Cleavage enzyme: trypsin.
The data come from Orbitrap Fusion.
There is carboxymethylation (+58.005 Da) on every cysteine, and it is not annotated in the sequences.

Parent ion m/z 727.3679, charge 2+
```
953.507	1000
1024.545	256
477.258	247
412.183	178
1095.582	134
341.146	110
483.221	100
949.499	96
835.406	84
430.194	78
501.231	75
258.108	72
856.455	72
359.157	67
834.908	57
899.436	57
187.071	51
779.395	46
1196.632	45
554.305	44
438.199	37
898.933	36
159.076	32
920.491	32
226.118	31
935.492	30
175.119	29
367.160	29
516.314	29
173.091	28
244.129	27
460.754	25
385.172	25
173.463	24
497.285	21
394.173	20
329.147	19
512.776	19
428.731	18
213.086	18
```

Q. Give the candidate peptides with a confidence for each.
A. DAATAAPPQDLLDR [0.99]

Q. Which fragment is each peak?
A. 159.076: a2, 173.091: internal AT, 175.119: y1, 187.071: b2, 226.118: internal PQ, 244.129: internal AAT, 258.108: b3, 341.146: b4-H2O, 359.157: b4, 412.183: b5-H2O, 428.731: y7²⁺, 430.194: b5, 438.199: internal PPQD, 477.258: y8²⁺, 483.221: b6-H2O, 501.231: b6, 512.776: y9²⁺, 516.314: y4, 856.455: y7, 935.492: y8-H2O, 953.507: y8, 1024.545: y9, 1095.582: y10, 1196.632: y11

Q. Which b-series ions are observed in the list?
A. b2, b3, b4, b5 and b6.

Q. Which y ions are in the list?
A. y1, y4, y7, y8, y9, y10 and y11.